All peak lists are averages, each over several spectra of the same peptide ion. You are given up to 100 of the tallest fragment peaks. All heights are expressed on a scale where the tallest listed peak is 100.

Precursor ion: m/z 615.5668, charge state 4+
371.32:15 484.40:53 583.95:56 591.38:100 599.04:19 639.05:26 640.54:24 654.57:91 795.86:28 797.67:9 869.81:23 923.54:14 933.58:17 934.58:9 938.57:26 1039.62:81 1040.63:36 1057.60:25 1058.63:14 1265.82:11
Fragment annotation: 591.38 [y5], 938.57 [y8 +SFL], 1039.62 [y9 +T], 1265.82 [y11 +LI], 1057.60 [b9], 654.57 [b11++ +HL], 371.32 [y3-H2O], 795.86 [b14-H2O++], 869.81 [b15-H2O++], 1040.63 [y9 M+1], 1058.63 [b9 M+1]
Peptide matches:
1) VQSLHEESFHLITSFLDSELK | 90%
Modified residues: none
Molecular formula: C111H171N27O36
Matched intensity: 66%

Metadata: This sample is of Zea mays origin. Spectra were acquired by HCD fragmentation. Low-resolution MS/MS; allow 0.5 m/z on fragment masses.